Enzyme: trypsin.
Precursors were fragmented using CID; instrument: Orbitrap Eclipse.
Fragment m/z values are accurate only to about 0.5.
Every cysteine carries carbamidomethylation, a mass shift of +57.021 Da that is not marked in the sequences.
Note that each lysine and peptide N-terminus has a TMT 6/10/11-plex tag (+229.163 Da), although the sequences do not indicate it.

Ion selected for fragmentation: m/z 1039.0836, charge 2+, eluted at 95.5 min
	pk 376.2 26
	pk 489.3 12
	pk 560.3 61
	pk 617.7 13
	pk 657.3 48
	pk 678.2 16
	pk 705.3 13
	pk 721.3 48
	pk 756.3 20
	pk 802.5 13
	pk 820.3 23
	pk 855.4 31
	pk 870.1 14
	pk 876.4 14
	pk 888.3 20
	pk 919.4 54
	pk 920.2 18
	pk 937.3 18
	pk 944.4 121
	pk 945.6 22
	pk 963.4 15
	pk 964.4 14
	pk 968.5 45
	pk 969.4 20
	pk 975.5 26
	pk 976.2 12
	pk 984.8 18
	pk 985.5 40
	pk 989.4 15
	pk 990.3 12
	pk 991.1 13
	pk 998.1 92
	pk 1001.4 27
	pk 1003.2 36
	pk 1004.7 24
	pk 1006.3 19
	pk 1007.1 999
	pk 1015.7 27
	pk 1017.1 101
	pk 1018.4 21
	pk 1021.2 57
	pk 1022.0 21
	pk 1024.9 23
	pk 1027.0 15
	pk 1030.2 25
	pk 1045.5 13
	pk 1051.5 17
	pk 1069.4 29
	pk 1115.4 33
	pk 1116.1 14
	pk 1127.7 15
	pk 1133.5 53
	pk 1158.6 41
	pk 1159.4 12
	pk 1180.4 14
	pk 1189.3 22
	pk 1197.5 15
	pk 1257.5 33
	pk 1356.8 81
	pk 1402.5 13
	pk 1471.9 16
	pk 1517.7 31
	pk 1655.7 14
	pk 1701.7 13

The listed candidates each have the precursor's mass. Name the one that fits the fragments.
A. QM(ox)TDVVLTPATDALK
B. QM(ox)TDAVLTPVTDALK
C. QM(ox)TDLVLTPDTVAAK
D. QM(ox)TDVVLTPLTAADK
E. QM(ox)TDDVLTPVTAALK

Best fit: A
Per candidate, the matched b and y ions number 16 for A, 10 for B, 6 for C, 12 for D and 8 for E.

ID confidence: almost certain
Identified fragments: y1 376.2; y2 489.3; y3 560.3; y7 944.4; y9 1158.6; y10 1257.5; y11 1356.8; b4 721.3; b5 820.3; b6 919.4; b8 1133.5; b12 1517.7; y4-H2O 657.3; b8-H2O 1115.4; precursor-H2O 2+ 1030.2; b6 M+1 920.2; y7 M+1 945.6; y9 M+1 1159.4